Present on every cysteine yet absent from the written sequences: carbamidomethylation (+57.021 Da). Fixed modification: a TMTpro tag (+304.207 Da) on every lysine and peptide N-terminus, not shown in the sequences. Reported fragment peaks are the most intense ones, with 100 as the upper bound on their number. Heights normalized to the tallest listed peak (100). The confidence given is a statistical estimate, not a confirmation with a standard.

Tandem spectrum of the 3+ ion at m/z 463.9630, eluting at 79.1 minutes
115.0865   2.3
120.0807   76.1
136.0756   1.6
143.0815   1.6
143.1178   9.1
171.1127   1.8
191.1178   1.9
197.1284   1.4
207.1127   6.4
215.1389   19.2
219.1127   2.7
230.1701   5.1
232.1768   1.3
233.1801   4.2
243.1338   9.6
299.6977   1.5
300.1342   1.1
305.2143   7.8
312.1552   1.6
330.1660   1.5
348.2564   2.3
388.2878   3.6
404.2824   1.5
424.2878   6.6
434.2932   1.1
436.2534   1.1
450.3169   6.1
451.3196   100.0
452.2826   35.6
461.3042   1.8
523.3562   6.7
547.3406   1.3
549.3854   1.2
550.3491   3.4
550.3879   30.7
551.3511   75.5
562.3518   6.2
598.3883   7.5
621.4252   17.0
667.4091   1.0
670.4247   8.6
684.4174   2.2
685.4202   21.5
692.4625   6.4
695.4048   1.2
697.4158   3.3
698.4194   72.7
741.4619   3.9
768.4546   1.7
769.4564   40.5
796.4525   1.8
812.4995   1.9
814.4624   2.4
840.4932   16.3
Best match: FVFAAVK (99%)
Calculated mass: 1388.8677 Da
Intensity explained: 81%
Bond coverage: 6 of 6
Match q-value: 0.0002
Observed mass: 1388.867 Da
Ion assignments: y1 451.3196 | y2 550.3879 | y3 621.4252 | y4 692.4625 | b1 452.2826 | b2 551.3511 | b3 698.4194 | b4 769.4564 | b5 840.4932 | y1-NH3 434.2932 | a1 424.2878 | a2 523.3562 | a3 670.4247 | a4 741.4619 | a5 812.4995 | int AA-CO 115.0865 | int AA 143.0815 | int AV-CO 143.1178 | int AV 171.1127 | int FA-CO 191.1178 | int FA 219.1127 | immonium F 120.0807 | intact tag 305.2143

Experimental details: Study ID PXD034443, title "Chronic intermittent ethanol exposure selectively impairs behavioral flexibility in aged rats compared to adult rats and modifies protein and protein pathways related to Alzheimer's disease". organism=Rattus norvegicus. The sample: material: hippocampus; time: aged (70 weeks old at start); tmt mix: ethanol gavage and water gavage rats; fraction: 4. Protease used: trypsin. The experiment used Q Exactive HF as its mass spectrometer.